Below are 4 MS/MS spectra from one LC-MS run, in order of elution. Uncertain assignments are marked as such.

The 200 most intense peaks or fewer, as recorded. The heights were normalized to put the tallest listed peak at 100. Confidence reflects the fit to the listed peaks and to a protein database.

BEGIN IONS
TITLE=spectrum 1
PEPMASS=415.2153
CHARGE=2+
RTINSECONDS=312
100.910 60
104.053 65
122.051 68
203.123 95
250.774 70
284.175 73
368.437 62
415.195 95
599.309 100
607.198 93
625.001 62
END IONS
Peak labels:
284.175,y2
599.309,y5
203.123,a2
104.053,imm(M)
Call: MVDVTHK
Estimated probability: 80%
Other candidates: -

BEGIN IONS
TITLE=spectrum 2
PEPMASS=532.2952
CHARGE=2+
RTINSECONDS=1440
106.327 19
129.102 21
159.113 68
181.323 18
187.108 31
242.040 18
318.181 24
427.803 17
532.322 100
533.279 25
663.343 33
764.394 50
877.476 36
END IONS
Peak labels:
318.181,y3
663.343,y6
764.394,y7
877.476,y8
187.108,b2
129.102,y1-H2O
159.113,a2
Call: SVITTMINGK
Estimated probability: 90%
Other candidates: -
Elemental formula: C45H82N12O15S | Backbone bonds with an ion: 4 of 9 | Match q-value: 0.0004 | Order taken from the database: S1-V2, T5-I7, N8-K10

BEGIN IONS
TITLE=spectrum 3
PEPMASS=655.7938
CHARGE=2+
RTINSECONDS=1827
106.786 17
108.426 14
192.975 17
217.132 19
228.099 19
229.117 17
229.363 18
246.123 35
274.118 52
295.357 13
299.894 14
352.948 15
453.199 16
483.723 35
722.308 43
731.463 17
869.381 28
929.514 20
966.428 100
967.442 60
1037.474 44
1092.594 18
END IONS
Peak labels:
722.308,y6
869.381,y7
966.428,y8
483.723,y8^2+
1037.474,y9
274.118,b2
246.123,a2
Call: SWAPFSAMEER
Estimated probability: 90%
Other candidates: -
Elemental formula: C58H83N15O18S | Backbone bonds with an ion: 4 of 10 | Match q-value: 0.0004 | Order taken from the database: S1-W2, S6-R11

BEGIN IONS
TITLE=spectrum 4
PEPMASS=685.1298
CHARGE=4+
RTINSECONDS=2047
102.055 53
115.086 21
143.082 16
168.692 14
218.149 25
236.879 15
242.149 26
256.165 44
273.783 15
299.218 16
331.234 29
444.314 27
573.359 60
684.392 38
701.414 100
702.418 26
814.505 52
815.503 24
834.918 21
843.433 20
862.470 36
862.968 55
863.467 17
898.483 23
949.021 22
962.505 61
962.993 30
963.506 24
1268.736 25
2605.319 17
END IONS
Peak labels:
218.149,y2
331.234,y3
444.314,y4
573.359,y5
701.414,y6
814.505,y7
143.082,b2
256.165,b3
862.470,b16^2+
962.505,b18^2+
115.086,a2
242.149,int(LQ)
102.055,imm(E)
702.418,y6 M+1
815.503,y7 M+1
862.968,b16^2+ M+1
863.467,b16^2+ M+2
Call: AAILQVEKDNKVELGDAEIQEIIAK
Estimated probability: 90%
Other candidates: -
Elemental formula: C120H205N31O41 | Backbone bonds with an ion: 9 of 24 | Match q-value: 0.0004 | Order taken from the database: L4-D16, A17-E18, A24-K25

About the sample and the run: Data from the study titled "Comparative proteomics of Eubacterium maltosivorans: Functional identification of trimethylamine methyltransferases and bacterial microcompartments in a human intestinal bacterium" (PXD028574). The sample derives from Eubacterium maltosivorans. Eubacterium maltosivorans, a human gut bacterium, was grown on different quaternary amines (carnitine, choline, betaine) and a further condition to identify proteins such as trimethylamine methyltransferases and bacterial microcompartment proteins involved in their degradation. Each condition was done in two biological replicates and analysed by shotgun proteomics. Cell pellets were sonicated, reduced (DTT), denatured (urea), alkylated (acrylamide), cleaned up by PAC on speedbeads, trypsin-digested overnight; peptides analysed by nanoLC-MS/MS on an Orbitrap Exploris 480. Conditions of this sample: material: cells; medium: basal medium with 2.5 g/L peptone and 2.5 g/L yeast extract; treatment: betaine; dose: 20 mM; time: late exponential phase. Digestion of the proteins employed trypsin. MS instrument: Orbitrap Exploris 480 | fragmentation: HCD.